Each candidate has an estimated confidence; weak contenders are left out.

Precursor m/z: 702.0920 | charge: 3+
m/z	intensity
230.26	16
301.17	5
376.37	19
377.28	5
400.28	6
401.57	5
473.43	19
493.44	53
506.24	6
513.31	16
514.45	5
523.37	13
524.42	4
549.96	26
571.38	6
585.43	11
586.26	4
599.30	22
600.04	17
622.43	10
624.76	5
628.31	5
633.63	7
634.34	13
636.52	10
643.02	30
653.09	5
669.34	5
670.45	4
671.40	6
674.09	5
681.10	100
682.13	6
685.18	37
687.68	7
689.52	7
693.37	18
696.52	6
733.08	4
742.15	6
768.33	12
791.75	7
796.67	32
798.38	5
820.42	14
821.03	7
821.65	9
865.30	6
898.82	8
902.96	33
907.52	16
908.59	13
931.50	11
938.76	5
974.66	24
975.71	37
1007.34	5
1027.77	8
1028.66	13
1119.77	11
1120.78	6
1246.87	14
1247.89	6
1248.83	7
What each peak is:
493.44 → b5(2+)
902.96 → y12(2+)
796.67 → y10(2+)
643.02 → b8(2+)
549.96 → b6(2+)
599.30 → b7(2+)
376.37 → y1
907.52 → y6
513.31 → b3
820.42 → y5
523.37 → y2
1119.77 → y8
622.43 → y3
506.24 → y2-17
742.15 → b10(2+)
1120.78 → y8 isotope
377.28 → y1 isotope
301.17 → b1
514.45 → b3 isotope
524.42 → y2 isotope
733.08 → b10-18(2+)
Matches:
- [TMT6plex]-APDK[TMT6plex]DIVSPTVFK[TMT6plex], probability 99%
Matched intensity: 39% | Bond coverage: 9 of 12 | Residues the ladder does not order: P2-D3, K4-D5, P9-T10

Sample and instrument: Sample origin: Paratrimastix pyriformis. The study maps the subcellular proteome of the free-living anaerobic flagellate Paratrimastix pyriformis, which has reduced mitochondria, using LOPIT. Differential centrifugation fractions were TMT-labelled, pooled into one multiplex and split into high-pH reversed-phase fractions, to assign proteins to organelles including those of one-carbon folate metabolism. Sample conditions: material: cells; tmt channels: differential centrifugation subcellular fractions (LOPIT). Peptides were generated by digestion with trypsin. Run on Orbitrap Fusion, fragmented with CID. Expect fragment mass errors of up to 0.5 m/z.